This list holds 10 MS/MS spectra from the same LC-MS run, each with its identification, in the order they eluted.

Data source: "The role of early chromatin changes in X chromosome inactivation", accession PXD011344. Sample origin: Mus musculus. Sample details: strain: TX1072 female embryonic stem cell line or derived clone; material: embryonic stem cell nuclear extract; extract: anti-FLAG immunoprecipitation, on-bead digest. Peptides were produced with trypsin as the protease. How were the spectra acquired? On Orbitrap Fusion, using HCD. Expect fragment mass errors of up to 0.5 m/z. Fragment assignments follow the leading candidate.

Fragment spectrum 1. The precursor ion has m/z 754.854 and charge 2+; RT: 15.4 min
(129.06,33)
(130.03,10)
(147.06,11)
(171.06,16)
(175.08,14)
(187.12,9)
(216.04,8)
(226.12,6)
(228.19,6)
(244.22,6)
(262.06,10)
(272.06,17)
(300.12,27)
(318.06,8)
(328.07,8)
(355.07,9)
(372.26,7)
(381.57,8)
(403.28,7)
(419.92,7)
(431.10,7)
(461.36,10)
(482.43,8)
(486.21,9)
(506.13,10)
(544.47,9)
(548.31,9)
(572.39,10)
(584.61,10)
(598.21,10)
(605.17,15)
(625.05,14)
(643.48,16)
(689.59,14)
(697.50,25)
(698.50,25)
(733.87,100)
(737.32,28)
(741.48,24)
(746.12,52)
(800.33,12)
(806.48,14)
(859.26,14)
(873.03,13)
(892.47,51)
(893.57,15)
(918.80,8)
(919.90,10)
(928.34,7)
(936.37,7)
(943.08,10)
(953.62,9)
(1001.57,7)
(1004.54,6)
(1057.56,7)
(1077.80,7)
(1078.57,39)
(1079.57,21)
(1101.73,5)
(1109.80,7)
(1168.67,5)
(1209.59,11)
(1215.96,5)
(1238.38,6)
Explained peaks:
147.06  y1 +K
262.06  y2 +D
461.36  y4 +AK
548.31  y5 +S
892.47  y8 +SEQ
1078.57  y9 +W
1209.59  y10 +M
171.06  b2 +LG
300.12  b3 +E
431.10  b4 +M
129.06  y1-H2O
244.22  y2-H2O
372.26  y3-H2O
272.06  a3
746.12  precursor-H2O(2+)
893.57  y8 13C
1079.57  y9 13C
Proposed sequence: LGEMWSEQSAKDK, 0.99
Modifications: none | Calculated monoisotopic mass: 1507.6977 Da | Bonds covered: 8 of 12 | Neutral mass: 1507.693 Da

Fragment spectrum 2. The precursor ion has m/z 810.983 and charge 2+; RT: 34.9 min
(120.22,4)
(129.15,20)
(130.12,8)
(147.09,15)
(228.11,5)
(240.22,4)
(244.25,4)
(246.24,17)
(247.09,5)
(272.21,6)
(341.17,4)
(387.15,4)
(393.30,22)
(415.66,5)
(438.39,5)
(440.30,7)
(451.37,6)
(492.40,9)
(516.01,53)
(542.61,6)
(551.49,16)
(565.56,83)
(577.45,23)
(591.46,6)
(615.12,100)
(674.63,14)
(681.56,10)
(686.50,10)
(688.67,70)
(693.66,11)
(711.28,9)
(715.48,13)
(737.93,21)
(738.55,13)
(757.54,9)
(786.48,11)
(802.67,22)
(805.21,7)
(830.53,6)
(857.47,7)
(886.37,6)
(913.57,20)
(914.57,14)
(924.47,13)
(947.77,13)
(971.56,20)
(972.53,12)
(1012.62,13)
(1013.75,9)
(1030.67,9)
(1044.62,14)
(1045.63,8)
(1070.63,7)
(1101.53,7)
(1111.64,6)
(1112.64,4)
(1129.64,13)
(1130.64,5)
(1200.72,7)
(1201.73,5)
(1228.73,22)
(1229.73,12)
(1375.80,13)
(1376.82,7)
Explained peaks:
147.09  y1 +K
246.24  y2 +V
393.30  y3 +F
492.40  y4 +V
591.46  y5 +V
947.77  y9
1044.62  y10 +P
341.17  b3 +ARL
440.30  b4 +V
577.45  b5 +H
674.63  b6 +P
830.53  b8 +GV
451.37  b9(2+) +A
1030.67  b10 +E
516.01  b10(2+)
1129.64  b11 +V
565.56  b11(2+)
1228.73  b12 +V
615.12  b12(2+)
1375.80  b13 +F
737.93  b14(2+) +V
129.15  y1-H2O
1012.62  b10-H2O
1111.64  b11-H2O
1200.72  a12
688.67  b13(2+) or y13-H2O(2+)
120.22  Imm-F
1013.75  b10-H2O 13C
1045.63  y10 13C
1130.64  b11 13C
1229.73  b12 13C
Proposed sequence: ARLVHPGVAEVVFVK, 0.99
Modifications: none | Calculated monoisotopic mass: 1619.9511 Da | Bonds covered: 11 of 14 | Neutral mass: 1619.951 Da

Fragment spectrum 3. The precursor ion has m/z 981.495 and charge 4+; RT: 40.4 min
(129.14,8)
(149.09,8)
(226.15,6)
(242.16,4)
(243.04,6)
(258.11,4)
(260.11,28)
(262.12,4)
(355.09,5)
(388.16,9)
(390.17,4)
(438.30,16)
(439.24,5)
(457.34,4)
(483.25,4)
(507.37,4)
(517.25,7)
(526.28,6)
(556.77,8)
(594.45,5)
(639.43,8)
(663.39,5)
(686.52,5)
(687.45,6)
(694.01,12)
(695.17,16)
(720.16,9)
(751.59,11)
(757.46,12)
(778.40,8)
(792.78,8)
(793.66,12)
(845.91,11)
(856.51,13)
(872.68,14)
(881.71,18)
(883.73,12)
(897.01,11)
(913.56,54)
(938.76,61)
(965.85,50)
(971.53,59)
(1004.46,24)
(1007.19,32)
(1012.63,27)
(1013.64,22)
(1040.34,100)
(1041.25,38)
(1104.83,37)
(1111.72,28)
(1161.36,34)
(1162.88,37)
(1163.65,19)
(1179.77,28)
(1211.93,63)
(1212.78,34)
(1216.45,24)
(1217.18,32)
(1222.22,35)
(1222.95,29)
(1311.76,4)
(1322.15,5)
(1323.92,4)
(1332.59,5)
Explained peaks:
438.30  y4
594.45  y5 +R
757.46  y6 +Y
856.51  y7 +V
913.56  y8 +G
457.34  y8(2+)
1012.63  y9 +V
1111.72  y10 +V
1040.34  y18(2+)
694.01  y18(3+)
1104.83  y19(2+) +E
1161.36  y20(2+) +L
1211.93  y21(2+) +T
1332.59  y23(2+) +QL
1222.22  y31(3+)
260.11  b2 +MQ
388.16  b3 +Q
517.25  b4 +E
778.40  b6 +NM(ox)
695.17  b11(2+)
751.59  b12(2+) +L
971.53  b16(2+)
881.71  b21(3+)
1004.46  b25(3+)
1162.88  b29(3+)
129.14  y1-H2O
226.15  y2-H2O
242.16  b2-H2O
243.04  b2-NH3
845.91  y22(3+) or y15(2+)
439.24  y4 13C
1013.64  y9 13C
Proposed sequence: MQQENM(ox)KPQEQLTLEPYERDHAVVVGVYRPPPK, 0.99
Modifications: oxidation on M6 | Calculated monoisotopic mass: 3921.9506 Da | Bonds covered: 19 of 32 | Neutral mass: 3921.951 Da

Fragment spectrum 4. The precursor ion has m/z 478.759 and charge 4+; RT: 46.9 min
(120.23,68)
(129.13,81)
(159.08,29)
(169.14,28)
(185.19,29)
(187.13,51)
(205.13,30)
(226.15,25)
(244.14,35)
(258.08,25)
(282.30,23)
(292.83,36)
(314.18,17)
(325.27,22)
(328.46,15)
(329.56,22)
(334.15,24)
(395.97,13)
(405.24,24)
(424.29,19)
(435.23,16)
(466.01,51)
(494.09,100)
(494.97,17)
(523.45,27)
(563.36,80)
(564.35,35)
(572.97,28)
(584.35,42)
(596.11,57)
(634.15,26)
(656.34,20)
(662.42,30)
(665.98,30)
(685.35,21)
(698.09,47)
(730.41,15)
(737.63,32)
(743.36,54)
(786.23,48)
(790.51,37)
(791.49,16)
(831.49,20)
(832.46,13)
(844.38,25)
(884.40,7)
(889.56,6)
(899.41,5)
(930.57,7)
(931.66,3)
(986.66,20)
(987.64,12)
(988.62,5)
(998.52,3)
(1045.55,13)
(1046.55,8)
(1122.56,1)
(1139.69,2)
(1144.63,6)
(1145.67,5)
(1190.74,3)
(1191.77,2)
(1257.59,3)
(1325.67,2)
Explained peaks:
563.36  y4
282.30  y4(2+)
662.42  y5 +V
790.51  y6 +K
395.97  y6(2+)
889.56  y7 +V
986.66  y8 +P
494.09  y8(2+)
329.56  y8(3+)
1190.74  y10 +GF
596.11  y10(2+)
698.09  y12(2+) +GM(ox)
466.01  y12(3+)
205.13  b2 +FG
334.15  b3 +E
405.24  b4 +A
1122.56  b11
129.13  y1-H2O
187.13  b2-H2O
120.23  Imm-F
564.35  y4 13C
791.49  y6 13C
987.64  y8 13C
1191.77  y10 13C
Proposed sequence: FGEAIGM(ox)GFPVKVPYRK, 0.99
Modifications: oxidation on M7 | Calculated monoisotopic mass: 1911.0077 Da | Bonds covered: 10 of 16 | Neutral mass: 1911.007 Da

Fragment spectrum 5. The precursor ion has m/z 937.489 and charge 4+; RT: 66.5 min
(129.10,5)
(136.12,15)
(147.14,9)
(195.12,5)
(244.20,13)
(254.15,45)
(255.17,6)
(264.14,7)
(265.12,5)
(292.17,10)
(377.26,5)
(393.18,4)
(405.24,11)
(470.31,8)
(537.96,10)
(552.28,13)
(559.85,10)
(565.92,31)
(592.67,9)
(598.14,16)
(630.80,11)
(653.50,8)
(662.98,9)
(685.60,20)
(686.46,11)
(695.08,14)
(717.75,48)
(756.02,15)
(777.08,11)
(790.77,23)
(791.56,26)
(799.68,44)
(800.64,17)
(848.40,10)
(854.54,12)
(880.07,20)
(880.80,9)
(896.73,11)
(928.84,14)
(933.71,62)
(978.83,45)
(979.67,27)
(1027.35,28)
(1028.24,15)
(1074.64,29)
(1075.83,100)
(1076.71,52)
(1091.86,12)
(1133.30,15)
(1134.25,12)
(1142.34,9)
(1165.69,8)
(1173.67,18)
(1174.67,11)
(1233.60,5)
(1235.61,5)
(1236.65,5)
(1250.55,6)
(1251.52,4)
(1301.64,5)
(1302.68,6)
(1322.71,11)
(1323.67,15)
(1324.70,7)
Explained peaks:
147.14  y1 +K
854.54  y8
1074.64  y10 +GY
537.96  y10(2+)
1173.67  y11 +V
1301.64  y12 +Q
978.83  y18(2+)
1027.35  y19(2+) +P
1075.83  y20(2+) +P
717.75  y20(3+)
292.17  b2 +QY
405.24  b3 +L
1250.55  b11
799.68  b14(2+) +HPL
848.40  b15(2+) +P
896.73  b16(2+) +P
662.98  b18(3+) +PP
1091.86  b20(2+) +PV
1142.34  b21(2+) +T
129.10  y1-H2O
1233.60  b11-NH3
1133.30  b21-H2O(2+)
264.14  a2
377.26  a3
136.12  Imm-Y
1174.67  y11 13C
1251.52  b11 13C
Proposed sequence: QYLSSHSSVFNHPLPPPPPVTYQVGYGHLSTLVK, 0.90
Modifications: none | Calculated monoisotopic mass: 3745.9257 Da | Bonds covered: 14 of 33 | Neutral mass: 3745.927 Da

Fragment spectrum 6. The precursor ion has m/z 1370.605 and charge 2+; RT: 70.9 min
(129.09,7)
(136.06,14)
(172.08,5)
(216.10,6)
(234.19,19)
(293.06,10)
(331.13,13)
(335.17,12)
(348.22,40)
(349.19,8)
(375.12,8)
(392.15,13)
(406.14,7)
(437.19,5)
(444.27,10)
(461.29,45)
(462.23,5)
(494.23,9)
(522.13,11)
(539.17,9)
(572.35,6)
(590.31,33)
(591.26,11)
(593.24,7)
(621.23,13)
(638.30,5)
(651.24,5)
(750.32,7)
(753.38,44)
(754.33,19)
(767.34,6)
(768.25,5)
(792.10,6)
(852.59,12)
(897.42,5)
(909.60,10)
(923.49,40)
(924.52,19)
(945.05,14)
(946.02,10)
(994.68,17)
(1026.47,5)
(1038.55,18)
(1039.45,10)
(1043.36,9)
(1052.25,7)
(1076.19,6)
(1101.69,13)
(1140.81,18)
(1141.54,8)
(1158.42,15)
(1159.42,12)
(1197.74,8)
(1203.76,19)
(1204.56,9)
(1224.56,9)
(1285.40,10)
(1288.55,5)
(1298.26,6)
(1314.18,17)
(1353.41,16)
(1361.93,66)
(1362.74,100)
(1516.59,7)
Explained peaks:
234.19  y2 +SK
348.22  y3 +N
461.29  y4 +L
590.31  y5 +E
753.38  y6 +Y
852.59  y7 +V
923.49  y8 +A
1038.55  y9 +D
1224.56  y11 +AD
792.10  y14(2+) +SRD
1052.25  y18(2+)
1101.69  y19(2+) +V
1203.76  y21(2+) +GF
1285.40  y22(2+) +Y
172.08  b2 +NG
335.17  b3 +Y
392.15  b4 +G
539.17  b5 +F
638.30  b6 +V
767.34  b7 +E
1043.36  b9 +FE
1158.42  b10 +D
1516.59  b13 +SRD
909.60  b16(2+) +ADD
945.05  b17(2+) +A
994.68  b18(2+) +V
1076.19  b19(2+) +Y
129.09  y1-H2O
216.10  y2-H2O
331.13  y3-NH3
444.27  y4-NH3
572.35  y5-H2O
375.12  b4-NH3
522.13  b5-NH3
621.23  b6-NH3
750.32  b7-NH3
897.42  b8-NH3
1026.47  b9-NH3
1141.54  b10-NH3
1361.93  precursor-H2O(2+)
136.06  Imm-Y
462.23  y4 13C
591.26  y5 13C
754.33  y6 13C
924.52  y8 13C
1039.45  y9 13C
1159.42  b10 13C
Proposed sequence: NGYGFVEFEDSRDADDAVYELNSK, 0.99
Modifications: none | Calculated monoisotopic mass: 2739.1936 Da | Bonds covered: 17 of 23 | Neutral mass: 2739.195 Da

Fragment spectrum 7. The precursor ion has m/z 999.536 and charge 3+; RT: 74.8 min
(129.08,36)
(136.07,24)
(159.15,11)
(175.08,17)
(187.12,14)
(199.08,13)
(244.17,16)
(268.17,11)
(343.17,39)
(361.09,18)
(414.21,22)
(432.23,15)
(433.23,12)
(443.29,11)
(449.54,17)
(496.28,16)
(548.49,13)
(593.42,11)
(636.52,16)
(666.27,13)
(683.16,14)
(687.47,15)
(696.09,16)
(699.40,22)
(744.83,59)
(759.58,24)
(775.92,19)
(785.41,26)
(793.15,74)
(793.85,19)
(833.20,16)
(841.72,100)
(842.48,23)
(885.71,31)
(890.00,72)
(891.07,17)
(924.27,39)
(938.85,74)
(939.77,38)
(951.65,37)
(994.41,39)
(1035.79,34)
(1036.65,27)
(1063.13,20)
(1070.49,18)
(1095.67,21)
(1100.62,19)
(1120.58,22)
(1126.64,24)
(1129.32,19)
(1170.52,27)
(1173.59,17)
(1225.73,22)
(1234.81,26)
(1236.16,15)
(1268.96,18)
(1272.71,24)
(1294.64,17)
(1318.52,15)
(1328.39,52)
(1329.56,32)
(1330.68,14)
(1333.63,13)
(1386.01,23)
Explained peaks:
244.17  y2 +PK
449.54  y9(2+)
1095.67  y11 +PT
548.49  y11(2+)
696.09  y14(2+) +PPT
744.83  y15(2+) +P
793.15  y16(2+) +P
841.72  y17(2+) +P
890.00  y18(2+) +P
938.85  y19(2+) +P
1035.79  y21(2+) +PP
1234.81  y25(2+)
159.15  b2 +GT
361.09  b4 +MA
432.23  b5 +A
699.40  b8 +PAV
951.65  b20(2+)
129.08  y1-H2O
1225.73  y25-H2O(2+)
343.17  b4-H2O
414.21  b5-H2O
Proposed sequence: GTMAAPAVVEPPPPPPPPPTPTPPPPPPAPK, 0.99
Modifications: none | Calculated monoisotopic mass: 2995.5881 Da | Bonds covered: 15 of 30 | Neutral mass: 2995.586 Da

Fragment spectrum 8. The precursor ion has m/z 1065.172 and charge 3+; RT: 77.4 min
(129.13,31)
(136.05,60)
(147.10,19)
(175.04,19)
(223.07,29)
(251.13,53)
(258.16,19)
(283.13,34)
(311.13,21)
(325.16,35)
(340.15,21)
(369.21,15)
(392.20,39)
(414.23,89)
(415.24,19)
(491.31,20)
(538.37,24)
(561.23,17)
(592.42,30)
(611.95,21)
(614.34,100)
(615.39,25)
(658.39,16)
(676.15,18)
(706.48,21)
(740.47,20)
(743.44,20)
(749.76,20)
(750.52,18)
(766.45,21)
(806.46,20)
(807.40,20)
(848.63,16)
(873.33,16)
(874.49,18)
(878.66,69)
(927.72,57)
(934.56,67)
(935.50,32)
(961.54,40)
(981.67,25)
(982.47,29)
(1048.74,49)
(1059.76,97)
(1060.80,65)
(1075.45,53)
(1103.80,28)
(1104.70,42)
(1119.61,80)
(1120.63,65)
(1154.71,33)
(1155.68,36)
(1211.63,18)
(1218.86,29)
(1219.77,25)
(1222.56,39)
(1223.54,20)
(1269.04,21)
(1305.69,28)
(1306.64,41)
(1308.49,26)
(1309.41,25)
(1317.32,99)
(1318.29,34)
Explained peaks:
147.10  y1 +K
614.34  y5
743.44  y6 +E
874.49  y7 +M
961.54  y8 +S
1075.45  y9 +N
538.37  y9(2+)
1222.56  y10 +F
611.95  y10(2+)
740.47  y12(2+) +EQ
848.63  y14(2+) +LC
934.56  y16(2+) +GD
1048.74  y18(2+) +ID
1269.04  y22(2+)
1317.32  y23(2+) +P
878.66  y23(3+)
927.72  y24(3+) +F
251.13  b2 +SY
414.23  b3 +Y
561.23  b4 +F
658.39  b5 +P
1211.63  b10
749.76  b13(2+) +DGD
806.46  b14(2+) +L
129.13  y1-H2O
258.16  y2-NH3
982.47  b8-NH3
223.07  a2
136.05  Imm-Y
415.24  b3 13C
615.39  y5 13C
1223.54  y10 13C
Proposed sequence: SYYFPVKNVIDGDLCEQFNSMEPNKQK, 0.99
Modifications: none | Calculated monoisotopic mass: 3192.4896 Da | Bonds covered: 17 of 26 | Neutral mass: 3192.494 Da

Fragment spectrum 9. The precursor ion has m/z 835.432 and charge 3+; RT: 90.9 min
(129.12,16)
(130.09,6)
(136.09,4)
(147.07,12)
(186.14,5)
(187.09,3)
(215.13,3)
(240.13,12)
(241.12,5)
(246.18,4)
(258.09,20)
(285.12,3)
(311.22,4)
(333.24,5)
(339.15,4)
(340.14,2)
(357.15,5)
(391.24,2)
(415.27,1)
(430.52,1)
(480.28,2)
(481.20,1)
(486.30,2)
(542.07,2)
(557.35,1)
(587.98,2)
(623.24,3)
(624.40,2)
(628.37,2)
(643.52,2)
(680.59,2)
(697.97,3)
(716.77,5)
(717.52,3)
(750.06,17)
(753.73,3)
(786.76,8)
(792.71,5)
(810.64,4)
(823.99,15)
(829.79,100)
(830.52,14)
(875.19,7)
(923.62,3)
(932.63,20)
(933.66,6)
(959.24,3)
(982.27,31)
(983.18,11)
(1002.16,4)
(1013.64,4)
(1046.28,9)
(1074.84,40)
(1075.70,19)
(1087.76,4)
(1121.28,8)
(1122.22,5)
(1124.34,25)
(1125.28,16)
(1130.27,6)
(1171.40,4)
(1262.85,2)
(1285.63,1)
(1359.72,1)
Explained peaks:
147.07  y1 +K
246.18  y2 +V
333.24  y3 +S
480.28  y4 +F
1359.72  y11
680.59  y11(2+)
810.64  y13(2+) +IF
875.19  y14(2+) +E
932.63  y15(2+) +D
982.27  y16(2+) +V
1046.28  y17(2+) +K
1074.84  y18(2+) +G
1124.34  y19(2+) +V
750.06  y19(3+)
258.09  b2 +EQ
357.15  b3 +V
1130.27  b19(2+)
129.12  y1-H2O
240.13  b2-H2O
339.15  b3-H2O
623.24  b6-H2O
829.79  precursor-H2O(3+)
136.09  Imm-Y
Proposed sequence: EQVGKVDEIFGQLRDFYFSVK, 0.99
Modifications: none | Calculated monoisotopic mass: 2503.2747 Da | Bonds covered: 12 of 20 | Neutral mass: 2503.274 Da

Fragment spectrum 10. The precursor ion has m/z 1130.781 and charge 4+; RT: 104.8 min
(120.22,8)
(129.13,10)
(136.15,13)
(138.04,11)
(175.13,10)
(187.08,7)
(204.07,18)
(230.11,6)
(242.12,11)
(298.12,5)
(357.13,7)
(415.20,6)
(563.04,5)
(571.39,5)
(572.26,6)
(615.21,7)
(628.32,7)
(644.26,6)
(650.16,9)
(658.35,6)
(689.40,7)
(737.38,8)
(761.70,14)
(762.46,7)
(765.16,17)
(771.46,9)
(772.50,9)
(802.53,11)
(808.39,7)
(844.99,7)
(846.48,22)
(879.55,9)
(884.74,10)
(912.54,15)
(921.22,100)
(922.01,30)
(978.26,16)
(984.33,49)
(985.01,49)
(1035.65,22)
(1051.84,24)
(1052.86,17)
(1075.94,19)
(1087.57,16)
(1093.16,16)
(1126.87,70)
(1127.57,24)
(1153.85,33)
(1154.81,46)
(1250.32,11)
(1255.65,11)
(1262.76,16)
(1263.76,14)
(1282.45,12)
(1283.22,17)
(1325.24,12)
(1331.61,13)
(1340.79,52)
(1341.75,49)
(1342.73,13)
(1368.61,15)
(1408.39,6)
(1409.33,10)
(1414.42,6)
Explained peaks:
175.13  y1 +R
658.35  y5
771.46  y6 +L
1035.65  y8 +TY
1262.76  y10 +NL
765.16  y12(2+) +HE
921.22  y15(2+) +PNT
1153.85  y19(2+)
846.48  y21(3+) +TK
884.74  y22(3+) +D
984.33  y25(3+) +PSD
1255.65  b10
628.32  b10(2+)
1368.61  b11 +L
1283.22  b22(2+)
1340.79  b23(2+) +D
1331.61  b23-H2O(2+)
120.22  Imm-F
136.15  Imm-Y
1263.76  y10 13C
Proposed sequence: GYFDEEMNRILSDPSDDTKGFFDPNTHENLTYLQLLER, 0.90
Modifications: none | Calculated monoisotopic mass: 4519.0914 Da | Bonds covered: 14 of 37 | Neutral mass: 4519.095 Da